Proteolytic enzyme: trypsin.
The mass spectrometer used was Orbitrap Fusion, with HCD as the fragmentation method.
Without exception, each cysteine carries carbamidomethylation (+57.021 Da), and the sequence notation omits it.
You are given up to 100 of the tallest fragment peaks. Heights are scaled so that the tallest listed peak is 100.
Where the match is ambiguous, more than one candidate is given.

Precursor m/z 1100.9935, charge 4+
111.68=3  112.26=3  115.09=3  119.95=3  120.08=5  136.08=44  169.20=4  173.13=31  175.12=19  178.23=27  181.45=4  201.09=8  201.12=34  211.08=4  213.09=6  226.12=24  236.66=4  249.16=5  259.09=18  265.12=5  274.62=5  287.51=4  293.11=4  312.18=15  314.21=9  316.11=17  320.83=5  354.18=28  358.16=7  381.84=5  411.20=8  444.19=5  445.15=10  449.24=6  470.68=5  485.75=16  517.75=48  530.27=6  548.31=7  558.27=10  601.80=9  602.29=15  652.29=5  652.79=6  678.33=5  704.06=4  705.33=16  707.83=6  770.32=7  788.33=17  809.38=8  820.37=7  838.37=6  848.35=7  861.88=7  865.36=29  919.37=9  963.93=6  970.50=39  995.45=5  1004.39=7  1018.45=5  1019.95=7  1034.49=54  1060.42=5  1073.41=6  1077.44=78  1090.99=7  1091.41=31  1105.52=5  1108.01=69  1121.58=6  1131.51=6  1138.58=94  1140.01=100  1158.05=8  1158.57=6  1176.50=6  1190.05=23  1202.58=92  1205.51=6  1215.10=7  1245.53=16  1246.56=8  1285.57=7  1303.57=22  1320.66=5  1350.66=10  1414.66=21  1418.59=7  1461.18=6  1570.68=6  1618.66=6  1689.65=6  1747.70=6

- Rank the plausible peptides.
    SLLEDDDMGDLVDAEEYLVPQQGFFCPDPAPGAGGM[Oxidation]VHHR: 99%

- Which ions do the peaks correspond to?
  175.12 [y1 +R], 312.18 [y2 +H], 449.24 [y3 +H], 548.31 [y4 +V], 809.38 [y7 +GGM[Oxidation]], 1034.49 [y10 +PGA], 517.75 [y10++], 1105.52 [y11 +A], 1202.58 [y12 +P], 601.80 [y12++], 1414.66 [y14 +PD], 707.83 [y14++], 1140.01 [y21++], 201.12 [b2 +SL], 314.21 [b3 +L], 558.27 [b5 +ED], 788.33 [b7 +DD], 919.37 [b8 +M], 1091.41 [b10 +GD], 1303.57 [b12 +LV], 1418.59 [b13 +D], 1618.66 [b15 +AE], 1747.70 [b16 +E], 970.50 [y10-CH4SO], 485.75 [y10-CH4SO++], 1138.58 [y12-CH4SO], 1350.66 [y14-CH4SO], 1018.45 [y19-H2O++], 1108.01 [y21-CH4SO++], 1131.51 [y21-NH3++], 770.32 [b7-H2O], 1073.41 [b10-H2O], 1285.57 [b12-H2O], 173.13 [a2], 201.09 [int AE], 213.09 [int PD], 226.12 [int PQ], 259.09 [int EE], 265.12 [int EY-CO], 293.11 [int EY], 316.11 [int DAE], 354.18 [int PQQ], 358.16 [int LED], 411.20 [int PQQG], 445.15 [int DAEE], 705.33 [int PQQGFF], 120.08 [immonium F], 136.08 [immonium Y]